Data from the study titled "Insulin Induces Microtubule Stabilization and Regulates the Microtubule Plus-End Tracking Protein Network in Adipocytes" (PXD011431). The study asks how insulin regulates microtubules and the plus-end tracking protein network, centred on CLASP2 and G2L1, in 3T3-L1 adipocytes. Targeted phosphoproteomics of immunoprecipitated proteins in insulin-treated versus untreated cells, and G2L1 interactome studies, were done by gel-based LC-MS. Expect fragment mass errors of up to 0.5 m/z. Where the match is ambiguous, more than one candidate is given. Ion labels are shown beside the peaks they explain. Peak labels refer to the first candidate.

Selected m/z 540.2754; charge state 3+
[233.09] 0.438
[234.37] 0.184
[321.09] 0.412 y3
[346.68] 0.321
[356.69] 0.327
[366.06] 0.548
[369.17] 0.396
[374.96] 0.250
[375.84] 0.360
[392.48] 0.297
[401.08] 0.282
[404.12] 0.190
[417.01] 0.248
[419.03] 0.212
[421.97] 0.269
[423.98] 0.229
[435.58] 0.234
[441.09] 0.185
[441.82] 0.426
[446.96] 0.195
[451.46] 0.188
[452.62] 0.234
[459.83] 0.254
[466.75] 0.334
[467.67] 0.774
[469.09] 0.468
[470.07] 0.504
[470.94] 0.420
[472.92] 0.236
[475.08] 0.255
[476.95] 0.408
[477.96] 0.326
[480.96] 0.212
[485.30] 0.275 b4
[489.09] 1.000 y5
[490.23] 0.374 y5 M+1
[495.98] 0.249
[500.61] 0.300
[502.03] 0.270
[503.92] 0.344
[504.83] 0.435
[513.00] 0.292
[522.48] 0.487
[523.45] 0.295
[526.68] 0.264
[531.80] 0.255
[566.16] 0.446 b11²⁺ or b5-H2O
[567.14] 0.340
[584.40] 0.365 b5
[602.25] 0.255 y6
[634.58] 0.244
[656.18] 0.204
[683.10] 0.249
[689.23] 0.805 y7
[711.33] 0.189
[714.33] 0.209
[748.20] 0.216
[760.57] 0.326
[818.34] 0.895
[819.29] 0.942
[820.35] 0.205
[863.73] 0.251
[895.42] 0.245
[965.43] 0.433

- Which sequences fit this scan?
  QQEVVM[Oxidation]AGASLPASSK
Chance of being right: 0.99